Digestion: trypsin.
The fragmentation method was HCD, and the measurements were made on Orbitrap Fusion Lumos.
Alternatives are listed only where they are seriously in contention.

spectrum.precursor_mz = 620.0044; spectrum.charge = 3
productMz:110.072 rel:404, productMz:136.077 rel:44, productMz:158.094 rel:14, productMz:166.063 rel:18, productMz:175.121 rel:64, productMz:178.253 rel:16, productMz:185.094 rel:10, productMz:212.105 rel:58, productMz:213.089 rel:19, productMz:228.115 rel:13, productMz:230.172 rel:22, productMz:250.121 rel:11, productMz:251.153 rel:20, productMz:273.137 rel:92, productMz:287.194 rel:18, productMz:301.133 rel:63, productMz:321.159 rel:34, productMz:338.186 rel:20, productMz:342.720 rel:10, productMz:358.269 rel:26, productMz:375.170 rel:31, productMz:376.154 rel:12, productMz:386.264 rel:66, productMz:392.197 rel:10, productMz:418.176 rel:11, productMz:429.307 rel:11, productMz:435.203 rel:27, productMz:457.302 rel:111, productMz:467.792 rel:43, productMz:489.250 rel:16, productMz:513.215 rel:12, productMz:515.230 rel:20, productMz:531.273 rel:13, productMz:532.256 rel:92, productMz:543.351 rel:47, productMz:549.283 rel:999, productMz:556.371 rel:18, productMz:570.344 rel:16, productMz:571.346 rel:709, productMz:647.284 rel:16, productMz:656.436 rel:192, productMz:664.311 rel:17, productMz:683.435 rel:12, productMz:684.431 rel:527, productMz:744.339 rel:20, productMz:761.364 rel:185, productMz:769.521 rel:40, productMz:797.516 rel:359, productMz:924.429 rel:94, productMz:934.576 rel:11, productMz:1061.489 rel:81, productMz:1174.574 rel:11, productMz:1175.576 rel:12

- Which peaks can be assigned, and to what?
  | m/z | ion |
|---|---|
| 110.072 | imm H |
| 136.077 | imm Y |
| 158.094 | y(1)-NH3+ |
| 175.121 | y(1)+ |
| 185.094 | int. PD-CO |
| 212.105 | int. PN |
| 213.089 | int. PD |
| 230.172 | whole tag |
| 251.153 | int. IH |
| 273.137 | int. HY-CO |
| 287.194 | b(1)+ |
| 301.133 | int. HY |
| 321.159 | y(2)-NH3+ |
| 338.186 | y(2)+ |
| 358.269 | a(2)+ |
| 375.170 | int. PNY |
| 376.154 | int. YPD |
| 386.264 | b(2)+ |
| 429.307 | a(3)+ |
| 435.203 | y(3)-NH3+ |
| 457.302 | b(3)+ |
| 467.792 | b(7)++ |
| 513.215 | int. HYPD |
| 531.273 | y(4)-H2O+ |
| 532.256 | y(4)-NH3+ |
| 543.351 | a(4)+ |
| 549.283 | y(4)+ |
| 571.346 | b(4)+ |
| 647.284 | y(5)-NH3+ |
| 656.436 | a(5)+ |
| 664.311 | y(5)+ |
| 684.431 | b(5)+ |
| 744.339 | y(6)-NH3+ |
| 761.364 | y(6)+ |
| 769.521 | a(6)+ |
| 797.516 | b(6)+ |
| 924.429 | y(7)+ |
| 934.576 | b(7)+ |
| 1061.489 | y(8)+ |
| 1174.574 | y(9)+ |
| 1175.576 | y(9)+ isotope |

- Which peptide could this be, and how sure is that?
  [TMT6plex]-GVANIIHYPDPNYR
Chance of being right: 99%

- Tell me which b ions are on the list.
  b1, b2, b3, b4, b5, b6 and b7.

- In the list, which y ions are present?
  y1, y2, y4, y5, y6, y7, y8 and y9.